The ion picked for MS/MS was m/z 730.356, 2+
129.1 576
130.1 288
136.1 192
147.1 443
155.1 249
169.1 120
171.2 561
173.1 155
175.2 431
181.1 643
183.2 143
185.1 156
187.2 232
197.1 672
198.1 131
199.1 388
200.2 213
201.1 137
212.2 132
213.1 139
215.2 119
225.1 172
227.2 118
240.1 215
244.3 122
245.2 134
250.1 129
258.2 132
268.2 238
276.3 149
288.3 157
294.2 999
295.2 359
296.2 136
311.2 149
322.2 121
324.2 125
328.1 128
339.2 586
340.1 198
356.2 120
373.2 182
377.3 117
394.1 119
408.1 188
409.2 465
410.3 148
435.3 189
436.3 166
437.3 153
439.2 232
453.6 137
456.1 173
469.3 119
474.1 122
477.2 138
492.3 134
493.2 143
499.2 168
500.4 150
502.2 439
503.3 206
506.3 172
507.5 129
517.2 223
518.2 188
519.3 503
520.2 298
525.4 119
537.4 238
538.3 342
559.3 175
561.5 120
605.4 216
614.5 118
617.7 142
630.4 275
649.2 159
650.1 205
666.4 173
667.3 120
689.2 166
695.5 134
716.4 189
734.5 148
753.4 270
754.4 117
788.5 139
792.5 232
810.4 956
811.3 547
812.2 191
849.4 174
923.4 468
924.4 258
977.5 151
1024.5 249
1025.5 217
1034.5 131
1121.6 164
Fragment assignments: y1-H2O at 129.1 | y1 at 147.1 | a2 at 197.1 | b2 at 225.1 | y2 at 294.2 | a3 at 311.2 | b3-NH3 at 322.2 | b3 at 339.2 | y6^2+ at 377.3 | y3 at 409.2 | y3 M+1 at 410.3 | b4 at 436.3 | b5-H2O at 519.3 | b5 at 537.4 | y4 at 538.3 | y5 at 666.4 | y6 at 753.4 | y6 M+1 at 754.4 | y7 at 810.4 | y7 M+1 at 811.3 | y8 at 923.4 | y8 M+1 at 924.4 | y9 at 1024.5 | b10-NH3 at 1034.5 | y10 at 1121.6
Potential peptides:
* [Ammonia-loss]-QINPTLGSQEDFK: 99%
Modifications: ammonia loss on the N-terminus; Formula: C64H98N16O23; Explained intensity: 39%; From protein: Amino acid transporter heavy chain SLC3A2 (Slc3a2, P10852); Protein positions: 172-184; Order taken from the database: Q1-I2

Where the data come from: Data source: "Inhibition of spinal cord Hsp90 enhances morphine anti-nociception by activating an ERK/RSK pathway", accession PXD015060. Source organism: Mus musculus. Sample details: material: spinal cord lysate; extract: SDS-PAGE gel slice, in-gel trypsin digest. MS used: Orbitrap Fusion Lumos. Fragment m/z values are accurate only to about 0.5.